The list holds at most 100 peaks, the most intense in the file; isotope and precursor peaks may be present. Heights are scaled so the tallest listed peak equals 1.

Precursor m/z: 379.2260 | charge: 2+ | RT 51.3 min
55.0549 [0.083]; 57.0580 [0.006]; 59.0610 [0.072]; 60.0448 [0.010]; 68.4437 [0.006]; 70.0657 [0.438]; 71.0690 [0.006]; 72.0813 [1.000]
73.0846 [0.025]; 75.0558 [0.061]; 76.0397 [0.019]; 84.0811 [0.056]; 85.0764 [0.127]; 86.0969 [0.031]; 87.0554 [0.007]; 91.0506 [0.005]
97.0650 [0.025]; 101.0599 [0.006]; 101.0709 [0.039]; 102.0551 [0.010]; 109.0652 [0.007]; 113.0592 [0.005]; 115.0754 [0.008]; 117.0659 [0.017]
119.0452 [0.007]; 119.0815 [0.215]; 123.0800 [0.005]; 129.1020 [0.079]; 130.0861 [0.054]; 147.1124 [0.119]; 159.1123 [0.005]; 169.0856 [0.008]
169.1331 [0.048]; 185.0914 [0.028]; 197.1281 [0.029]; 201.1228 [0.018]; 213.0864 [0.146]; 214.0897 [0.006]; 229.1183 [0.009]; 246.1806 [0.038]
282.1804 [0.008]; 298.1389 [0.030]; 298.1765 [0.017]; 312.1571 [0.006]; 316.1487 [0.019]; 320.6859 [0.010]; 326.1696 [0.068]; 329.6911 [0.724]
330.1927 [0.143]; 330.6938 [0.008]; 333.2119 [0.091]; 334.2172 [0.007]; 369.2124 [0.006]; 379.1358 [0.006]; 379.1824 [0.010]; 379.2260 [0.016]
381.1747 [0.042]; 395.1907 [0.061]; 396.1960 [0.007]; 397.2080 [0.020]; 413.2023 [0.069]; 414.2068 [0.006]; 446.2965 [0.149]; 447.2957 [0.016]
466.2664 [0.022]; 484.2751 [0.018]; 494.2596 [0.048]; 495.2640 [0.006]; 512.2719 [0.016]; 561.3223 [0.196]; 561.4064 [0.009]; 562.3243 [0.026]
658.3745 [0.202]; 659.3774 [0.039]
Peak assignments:
147.1124,y1 +K
246.1806,y2 +V
333.2119,y3 +S
446.2965,y4 +I
561.3223,y5 +D
658.3745,y6 +P
329.6911,y6++
197.1281,b2 +VP
312.1571,b3 +D
512.2719,b5 +IS
129.1020,y1-H2O
130.0861,y1-NH3
320.6859,y6-H2O++
494.2596,b5-H2O
169.1331,a2
484.2751,a5
379.2260,precursor++
185.0914,internal-PD-CO
201.1228,internal-IS
213.0864,internal-PD
229.1183,internal-DI
298.1389,internal-DIS-H2O
316.1487,internal-DIS
326.1696,internal-PDI
413.2023,internal-PDIS
60.0448,S immonium
70.0657,P immonium
72.0813,V immonium
84.0811,K-NH3 immonium
86.0969,L/I immonium
71.0690,P immonium isotope
73.0846,V immonium isotope
214.0897,internal-PD isotope
330.1927,y6++ isotope
330.6938,y6++ 2nd isotope
334.2172,y3 isotope
414.2068,internal-PDIS isotope
447.2957,y4 isotope
495.2640,b5-H2O isotope
562.3243,y5 isotope
659.3774,y6 isotope
Peptide matches:
- VPDISVK: 99%
Precursor mass error: -0.9 ppm; Share of listed intensity explained: 81%; Cleavages seen: 6 of 6; Observed mass: 756.437 Da

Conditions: The analysed material came from Chlamydomonas reinhardtii. Sample details: material: soluble secretome of mating gametes; extract: SDS-PAGE gel slice, tryptic digest. The proteins underwent trypsin digestion. Data were collected on Orbitrap Fusion.